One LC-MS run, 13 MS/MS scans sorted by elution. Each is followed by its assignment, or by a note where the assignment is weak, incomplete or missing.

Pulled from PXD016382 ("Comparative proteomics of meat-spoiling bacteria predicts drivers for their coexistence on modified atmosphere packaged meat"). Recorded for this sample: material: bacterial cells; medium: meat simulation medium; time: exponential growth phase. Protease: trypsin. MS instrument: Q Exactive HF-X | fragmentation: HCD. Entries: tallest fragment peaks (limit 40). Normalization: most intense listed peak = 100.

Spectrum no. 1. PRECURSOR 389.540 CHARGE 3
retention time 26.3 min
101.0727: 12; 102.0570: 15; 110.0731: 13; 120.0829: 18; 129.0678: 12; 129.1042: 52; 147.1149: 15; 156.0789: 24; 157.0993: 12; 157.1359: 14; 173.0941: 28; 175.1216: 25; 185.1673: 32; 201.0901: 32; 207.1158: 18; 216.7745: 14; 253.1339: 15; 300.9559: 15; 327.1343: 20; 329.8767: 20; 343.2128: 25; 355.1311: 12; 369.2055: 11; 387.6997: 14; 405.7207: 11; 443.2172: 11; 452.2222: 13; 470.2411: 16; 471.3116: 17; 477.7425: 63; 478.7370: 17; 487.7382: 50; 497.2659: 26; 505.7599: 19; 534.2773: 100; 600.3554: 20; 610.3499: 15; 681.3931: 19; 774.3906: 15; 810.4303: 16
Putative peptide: VGAEEAIQH[Carbamidomethyl]R (0.90)
Calculated monoisotopic mass: 1165.5840 Da
Backbone bonds with an ion: 9 of 9
Order taken from the database: none
Fragment ions: imm(Q) (101.0727); imm(E) (102.0570); imm(H) (110.0731); a2 (129.1042); b2 (157.0993); y1 (175.1216); y2 (369.2055); y6++ (405.7207); internal-EEAI (443.2172); y7++ (470.2411); b9-H2O++ (487.7382); y3 (497.2659); y8++ (505.7599); y9++ (534.2773); y4 (610.3499); y5 (681.3931); y6 (810.4303)

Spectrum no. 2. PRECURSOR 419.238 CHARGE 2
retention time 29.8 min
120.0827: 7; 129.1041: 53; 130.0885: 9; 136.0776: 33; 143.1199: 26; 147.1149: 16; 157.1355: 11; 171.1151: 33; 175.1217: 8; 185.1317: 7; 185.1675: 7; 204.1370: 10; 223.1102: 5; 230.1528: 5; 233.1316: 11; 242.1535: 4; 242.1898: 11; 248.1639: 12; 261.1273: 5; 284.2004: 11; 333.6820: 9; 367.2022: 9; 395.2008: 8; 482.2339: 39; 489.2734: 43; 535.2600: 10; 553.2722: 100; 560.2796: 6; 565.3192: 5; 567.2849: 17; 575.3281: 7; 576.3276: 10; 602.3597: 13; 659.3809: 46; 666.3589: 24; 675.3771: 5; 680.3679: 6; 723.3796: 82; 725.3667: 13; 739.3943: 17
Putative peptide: LGIASM[Oxidation]TK with an M+1 precursor (0.99)
Calculated monoisotopic mass: 835.4473 Da
Backbone bonds with an ion: 7 of 7
Order taken from the database: none
Fragment ions: y1-H2O (129.1041); y1-NH3 (130.0885); a2 (143.1199); y1 (147.1149); internal-IA-CO (157.1355); b2 (171.1151); internal-IA (185.1317); y2-H2O (230.1528); internal-GIA (242.1535); y2 (248.1639); b3 (284.2004); y6++ (333.6820); y3 (395.2008); y4 (482.2339); y5-CH4SO (489.2734); y5-H2O (535.2600); y5 (553.2722); y6-CH4SO (602.3597); y7-CH4SO (659.3809); y6 (666.3589); y7 (723.3796)

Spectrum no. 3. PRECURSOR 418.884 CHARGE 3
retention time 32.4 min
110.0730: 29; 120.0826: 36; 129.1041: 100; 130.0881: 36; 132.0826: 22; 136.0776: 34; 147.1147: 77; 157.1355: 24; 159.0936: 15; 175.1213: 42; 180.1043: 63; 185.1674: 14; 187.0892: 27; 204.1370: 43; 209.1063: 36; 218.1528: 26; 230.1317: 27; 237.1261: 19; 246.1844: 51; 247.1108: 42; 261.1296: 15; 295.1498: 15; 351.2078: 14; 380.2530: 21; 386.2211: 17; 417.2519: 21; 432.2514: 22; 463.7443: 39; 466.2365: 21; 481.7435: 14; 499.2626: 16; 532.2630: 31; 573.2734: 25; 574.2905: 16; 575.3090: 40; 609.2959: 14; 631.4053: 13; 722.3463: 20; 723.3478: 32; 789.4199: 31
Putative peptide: AWAHGSLN[Deamidated]GNVK (0.95)
Calculated monoisotopic mass: 1253.6153 Da
Backbone bonds with an ion: 6 of 11
Order taken from the database: A1-W2, G5-N8, G9-N10
Fragment ions: imm(H) (110.0730); y1-H2O (129.1041); y1-NH3 (130.0881); y1 (147.1147); imm(W) (159.0936); a2 (230.1317); y2 (246.1844); y4 (417.2519); y9++ (463.7443); y10++ (499.2626); y8 (789.4199)

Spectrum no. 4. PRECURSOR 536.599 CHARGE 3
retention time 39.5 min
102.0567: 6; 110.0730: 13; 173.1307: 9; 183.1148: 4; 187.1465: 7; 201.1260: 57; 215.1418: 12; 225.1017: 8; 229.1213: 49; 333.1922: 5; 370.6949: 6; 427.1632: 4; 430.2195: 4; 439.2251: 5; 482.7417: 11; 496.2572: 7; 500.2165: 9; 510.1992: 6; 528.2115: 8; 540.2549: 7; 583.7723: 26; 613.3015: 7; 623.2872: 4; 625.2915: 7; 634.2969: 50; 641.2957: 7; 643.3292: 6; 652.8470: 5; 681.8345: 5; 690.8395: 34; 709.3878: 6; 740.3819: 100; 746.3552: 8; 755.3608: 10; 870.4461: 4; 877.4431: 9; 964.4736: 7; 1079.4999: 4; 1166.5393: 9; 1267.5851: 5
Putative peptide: no reliable match

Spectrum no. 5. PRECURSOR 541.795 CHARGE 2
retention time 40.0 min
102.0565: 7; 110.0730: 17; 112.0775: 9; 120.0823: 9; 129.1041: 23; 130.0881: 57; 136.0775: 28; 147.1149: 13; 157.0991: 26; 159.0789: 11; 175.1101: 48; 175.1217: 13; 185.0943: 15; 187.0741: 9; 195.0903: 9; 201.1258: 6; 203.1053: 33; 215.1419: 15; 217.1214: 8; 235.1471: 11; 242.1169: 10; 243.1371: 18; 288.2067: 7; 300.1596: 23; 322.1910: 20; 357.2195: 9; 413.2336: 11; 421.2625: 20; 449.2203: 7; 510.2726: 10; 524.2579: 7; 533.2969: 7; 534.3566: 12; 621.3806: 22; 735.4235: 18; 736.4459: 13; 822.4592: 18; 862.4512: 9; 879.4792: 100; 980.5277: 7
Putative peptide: TTGSNSLVFR with an M+1 precursor (0.99)
Calculated monoisotopic mass: 1080.5564 Da
Backbone bonds with an ion: 8 of 9
Order taken from the database: S6-L7
Fragment ions: imm(F) (120.0823); internal-TG (159.0789); a2 (175.1101); y1 (175.1217); b2-H2O (185.0943); internal-SL (201.1258); b2 (203.1053); b3-H2O (242.1169); y2 (322.1910); y3 (421.2625); y5 (621.3806); y6 (735.4235); y7 (822.4592); y8-NH3 (862.4512); y8 (879.4792); y9 (980.5277)

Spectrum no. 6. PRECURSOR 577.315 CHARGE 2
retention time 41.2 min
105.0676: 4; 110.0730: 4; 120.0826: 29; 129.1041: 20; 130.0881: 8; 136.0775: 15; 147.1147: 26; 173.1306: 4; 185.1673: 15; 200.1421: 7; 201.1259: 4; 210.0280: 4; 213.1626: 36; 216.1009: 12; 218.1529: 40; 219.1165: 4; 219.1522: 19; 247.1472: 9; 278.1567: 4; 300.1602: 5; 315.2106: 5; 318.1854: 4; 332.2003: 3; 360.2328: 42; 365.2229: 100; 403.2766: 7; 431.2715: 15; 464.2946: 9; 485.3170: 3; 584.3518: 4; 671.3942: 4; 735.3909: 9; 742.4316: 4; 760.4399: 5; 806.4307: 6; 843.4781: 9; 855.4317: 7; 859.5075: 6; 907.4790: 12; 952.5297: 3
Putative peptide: none found

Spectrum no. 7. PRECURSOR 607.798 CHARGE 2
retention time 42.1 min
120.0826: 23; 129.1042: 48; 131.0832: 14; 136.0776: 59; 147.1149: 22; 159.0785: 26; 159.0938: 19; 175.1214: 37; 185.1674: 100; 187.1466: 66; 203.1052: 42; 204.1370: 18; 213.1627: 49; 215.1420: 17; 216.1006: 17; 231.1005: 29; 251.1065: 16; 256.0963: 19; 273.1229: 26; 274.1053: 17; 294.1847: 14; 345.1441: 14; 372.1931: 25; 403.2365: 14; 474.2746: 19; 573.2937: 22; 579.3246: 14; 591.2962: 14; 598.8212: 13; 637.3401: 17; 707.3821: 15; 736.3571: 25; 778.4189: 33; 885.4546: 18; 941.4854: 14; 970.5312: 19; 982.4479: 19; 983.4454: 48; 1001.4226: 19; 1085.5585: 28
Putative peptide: ASDYAQN[Deamidated]GIFK (0.95)
Calculated monoisotopic mass: 1213.5615 Da
Backbone bonds with an ion: 7 of 10
Order taken from the database: A1-S2, N7-I9
Fragment ions: imm(F) (120.0826); y1-H2O (129.1042); a2 (131.0832); imm(Y) (136.0776); y1 (147.1149); b2 (159.0785); b3-H2O (256.0963); b3 (274.1053); y2 (294.1847); y5 (579.3246); y6 (707.3821); y7 (778.4189); y8 (941.4854)

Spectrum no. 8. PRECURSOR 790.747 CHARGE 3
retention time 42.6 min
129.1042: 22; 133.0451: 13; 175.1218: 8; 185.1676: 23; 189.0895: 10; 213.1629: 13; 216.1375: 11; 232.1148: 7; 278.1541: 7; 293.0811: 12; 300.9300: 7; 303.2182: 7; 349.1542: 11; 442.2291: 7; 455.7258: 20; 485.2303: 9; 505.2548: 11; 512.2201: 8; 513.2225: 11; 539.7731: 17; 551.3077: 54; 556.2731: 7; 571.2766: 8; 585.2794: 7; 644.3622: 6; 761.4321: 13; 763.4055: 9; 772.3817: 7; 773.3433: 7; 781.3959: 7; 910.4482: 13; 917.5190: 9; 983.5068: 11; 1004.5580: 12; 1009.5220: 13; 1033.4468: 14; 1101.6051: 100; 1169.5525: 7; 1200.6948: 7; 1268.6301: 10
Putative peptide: TSSKPYVM[Oxidation]VC[Carbamidomethyl]VPSGVTEVEKR with an M+1 precursor (0.99)
Calculated monoisotopic mass: 2368.1767 Da
Backbone bonds with an ion: 12 of 20
Order taken from the database: T1-S2, S3-K4, P5-V7, G14-V15, T16-E19
Fragment ions: imm(C(cam)) (133.0451); y1 (175.1218); b2 (189.0895); internal-SK (216.1375); y2 (303.2182); b8++ (455.7258); y10++ (551.3077); internal-PSGVTE (571.2766); b10++ (585.2794); y6 (761.4321); b7 (763.4055); b8 (910.4482); y8 (917.5190); y17++ (983.5068); y9 (1004.5580); b9 (1009.5220); y10 (1101.6051); b10 (1169.5525); b11 (1268.6301)

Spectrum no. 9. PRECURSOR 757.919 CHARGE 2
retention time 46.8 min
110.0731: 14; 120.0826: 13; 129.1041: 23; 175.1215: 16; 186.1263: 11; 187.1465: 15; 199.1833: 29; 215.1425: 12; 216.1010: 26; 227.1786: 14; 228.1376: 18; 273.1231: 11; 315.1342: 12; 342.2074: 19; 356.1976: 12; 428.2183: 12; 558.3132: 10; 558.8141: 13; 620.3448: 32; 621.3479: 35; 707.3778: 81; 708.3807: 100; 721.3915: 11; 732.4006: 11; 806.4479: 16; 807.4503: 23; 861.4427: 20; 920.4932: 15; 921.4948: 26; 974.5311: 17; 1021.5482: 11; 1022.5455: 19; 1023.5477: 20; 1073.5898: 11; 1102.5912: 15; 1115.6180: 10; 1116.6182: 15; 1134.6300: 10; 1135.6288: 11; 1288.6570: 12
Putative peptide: ILDAGAIEANN[Deamidated]IATK (0.45); ILDAGAIEAN[Deamidated]NIATK (0.40)
The site of the modification is ambiguous.
Fragment ions (best match): y1-H2O (129.1041); a2 (199.1833); b2 (227.1786); b3 (342.2074); y7 (732.4006); y8 (861.4427); y9 (974.5311); y11 (1102.5912); y13 (1288.6570)

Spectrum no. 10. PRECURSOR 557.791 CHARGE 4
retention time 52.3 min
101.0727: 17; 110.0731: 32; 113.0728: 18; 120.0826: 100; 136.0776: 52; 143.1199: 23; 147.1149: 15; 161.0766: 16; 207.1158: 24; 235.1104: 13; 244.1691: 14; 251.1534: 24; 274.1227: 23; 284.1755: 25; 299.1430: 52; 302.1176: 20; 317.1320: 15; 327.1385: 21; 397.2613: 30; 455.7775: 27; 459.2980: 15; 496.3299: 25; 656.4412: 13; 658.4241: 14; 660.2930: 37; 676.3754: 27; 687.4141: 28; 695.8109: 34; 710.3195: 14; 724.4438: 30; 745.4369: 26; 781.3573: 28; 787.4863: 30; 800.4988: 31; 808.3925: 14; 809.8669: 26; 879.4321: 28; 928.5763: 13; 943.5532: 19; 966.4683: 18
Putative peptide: DWLHVQDHC[Carbamidomethyl]QAIDLVLHK with an M+1 precursor (0.99)
Calculated monoisotopic mass: 2226.1004 Da
Backbone bonds with an ion: 9 of 17
Order taken from the database: D1-W2, L3-Q10
Fragment ions: imm(Q) (101.0727); imm(H) (110.0731); y1 (147.1149); a2 (274.1227); y2 (284.1755); b2 (302.1176); y3 (397.2613); y4 (496.3299); b10++ (660.2930); b11++ (695.8109); y6 (724.4438); b13++ (809.8669)

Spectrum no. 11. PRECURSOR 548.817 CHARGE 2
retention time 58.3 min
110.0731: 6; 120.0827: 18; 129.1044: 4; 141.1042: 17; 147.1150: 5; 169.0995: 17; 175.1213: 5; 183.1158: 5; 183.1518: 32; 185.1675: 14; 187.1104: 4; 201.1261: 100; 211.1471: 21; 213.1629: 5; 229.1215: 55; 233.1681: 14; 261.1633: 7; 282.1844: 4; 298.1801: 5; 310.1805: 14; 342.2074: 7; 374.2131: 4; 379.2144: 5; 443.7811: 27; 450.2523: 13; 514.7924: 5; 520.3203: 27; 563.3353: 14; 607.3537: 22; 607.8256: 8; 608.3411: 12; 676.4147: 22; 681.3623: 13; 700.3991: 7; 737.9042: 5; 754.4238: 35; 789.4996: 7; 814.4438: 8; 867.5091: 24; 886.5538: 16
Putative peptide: DLLFSPLYK with an M+1 precursor (0.99)
Calculated monoisotopic mass: 1094.6012 Da
Backbone bonds with an ion: 6 of 8
Order taken from the database: D1-L2, P6-L7
Fragment ions: imm(F) (120.0827); y1-H2O (129.1044); y1 (147.1150); internal-PL-CO (183.1518); a2 (201.1261); internal-PL (211.1471); b2 (229.1215); internal-LF-CO (233.1681); internal-LF (261.1633); internal-SPL (298.1801); y2 (310.1805); b3 (342.2074); internal-PLY (374.2131); y4 (520.3203); y5 (607.3537); y6 (754.4238); y7 (867.5091)

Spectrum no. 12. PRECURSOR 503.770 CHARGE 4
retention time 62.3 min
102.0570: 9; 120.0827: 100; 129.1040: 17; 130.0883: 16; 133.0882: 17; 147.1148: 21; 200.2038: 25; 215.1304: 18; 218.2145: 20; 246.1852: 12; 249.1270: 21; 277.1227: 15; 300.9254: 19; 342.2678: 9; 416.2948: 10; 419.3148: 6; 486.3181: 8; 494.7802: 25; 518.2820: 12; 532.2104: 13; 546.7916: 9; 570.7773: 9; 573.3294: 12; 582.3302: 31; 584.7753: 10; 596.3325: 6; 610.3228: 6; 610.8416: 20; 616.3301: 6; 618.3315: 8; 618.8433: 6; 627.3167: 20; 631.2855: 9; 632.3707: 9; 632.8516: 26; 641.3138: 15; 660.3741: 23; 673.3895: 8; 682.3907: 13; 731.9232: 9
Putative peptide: FEDGTVVTPALLVESGIVK + a calcium ion in place of two protons (+37.947 Da) (site open) (0.40)
Fragment ions: imm(E) (102.0570); imm(F) (120.0827); y1-H2O (129.1040); y1-NH3 (130.0883); y1 (147.1148); y2 (246.1852); a2 (249.1270); b2 (277.1227); y4 (416.2948); b5-H2O (532.2104); y11-H2O++ (573.3294); y11++ (582.3302); b6-H2O (631.2855); y12++ (632.8516); y13-H2O++ (673.3895); y13++ (682.3907); y14++ (731.9232)

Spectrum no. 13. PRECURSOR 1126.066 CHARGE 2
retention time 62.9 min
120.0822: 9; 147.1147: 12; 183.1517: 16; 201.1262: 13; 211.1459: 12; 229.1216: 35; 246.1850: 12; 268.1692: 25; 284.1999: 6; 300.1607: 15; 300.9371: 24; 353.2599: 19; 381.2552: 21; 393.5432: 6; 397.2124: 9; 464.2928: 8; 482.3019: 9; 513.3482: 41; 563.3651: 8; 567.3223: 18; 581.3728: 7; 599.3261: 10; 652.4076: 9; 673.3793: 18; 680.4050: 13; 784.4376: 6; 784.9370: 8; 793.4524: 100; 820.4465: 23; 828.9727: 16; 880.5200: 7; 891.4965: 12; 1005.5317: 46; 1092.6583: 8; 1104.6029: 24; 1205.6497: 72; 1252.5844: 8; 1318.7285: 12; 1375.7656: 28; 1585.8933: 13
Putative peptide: VVETDLDLIDWC[Carbamidomethyl]LAGQQFK with an M+1 precursor (0.40); VVETDLDLIDWC[Carbamidomethyl]LAGQ[Deamidated]QFK (0.05); VVETDLDLIDWC[Carbamidomethyl]LAGQQ[Deamidated]FK (0.05)
Either deamidation, or the instrument picked a heavier isotope.
Fragment ions (best match): imm(F) (120.0822); y1 (147.1147); y10 (1252.5844)